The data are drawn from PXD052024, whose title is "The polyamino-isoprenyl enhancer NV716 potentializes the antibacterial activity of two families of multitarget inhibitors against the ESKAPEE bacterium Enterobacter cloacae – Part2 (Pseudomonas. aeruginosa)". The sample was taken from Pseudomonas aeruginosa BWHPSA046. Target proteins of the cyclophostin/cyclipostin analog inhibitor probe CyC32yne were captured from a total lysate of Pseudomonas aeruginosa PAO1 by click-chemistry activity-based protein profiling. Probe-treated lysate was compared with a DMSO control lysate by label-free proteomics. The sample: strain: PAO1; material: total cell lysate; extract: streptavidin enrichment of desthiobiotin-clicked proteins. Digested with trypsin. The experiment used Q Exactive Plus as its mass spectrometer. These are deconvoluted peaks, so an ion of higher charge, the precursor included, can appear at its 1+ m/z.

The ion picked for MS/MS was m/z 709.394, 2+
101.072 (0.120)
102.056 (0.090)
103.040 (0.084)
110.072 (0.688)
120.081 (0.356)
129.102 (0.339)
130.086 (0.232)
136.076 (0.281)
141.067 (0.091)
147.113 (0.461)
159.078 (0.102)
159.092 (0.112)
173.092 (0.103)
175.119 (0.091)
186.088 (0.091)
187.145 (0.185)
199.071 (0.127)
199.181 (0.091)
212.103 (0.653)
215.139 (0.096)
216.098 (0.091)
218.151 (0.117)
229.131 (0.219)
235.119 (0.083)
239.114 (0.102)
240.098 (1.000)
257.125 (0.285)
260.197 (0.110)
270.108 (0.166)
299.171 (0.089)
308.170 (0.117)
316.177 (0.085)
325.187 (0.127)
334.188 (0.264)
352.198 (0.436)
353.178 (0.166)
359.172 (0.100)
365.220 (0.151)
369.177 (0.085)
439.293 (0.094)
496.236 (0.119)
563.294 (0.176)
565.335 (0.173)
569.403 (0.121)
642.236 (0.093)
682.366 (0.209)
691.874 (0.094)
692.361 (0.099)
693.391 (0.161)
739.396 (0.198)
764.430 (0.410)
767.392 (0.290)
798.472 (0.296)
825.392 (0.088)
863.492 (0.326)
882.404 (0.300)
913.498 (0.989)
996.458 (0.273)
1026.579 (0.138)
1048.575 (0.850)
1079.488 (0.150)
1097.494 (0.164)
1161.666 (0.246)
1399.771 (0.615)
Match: (+57.02)-QAIGQVAQSLFAK
Chance of being right: 0.55
Could also be: anything else (0.45)
Precursor neutral mass: 1416.773 Da
Identified fragments:
y1: 147.113
y2: 218.151
y3: 365.220
y5: 565.335
y6: 693.391
y7: 764.430
y8: 863.492
y10: 1048.575
y11: 1161.666
b1: 186.088
b2: 257.125
y1-H2O: 129.102
y1-NH3: 130.086
b2-H2O: 239.114
b2-NH3: 240.098
b3-H2O: 352.198
b3-NH3: 353.178
a2: 229.131
IGQ internal: 299.171
immonium Q: 101.072
immonium F: 120.081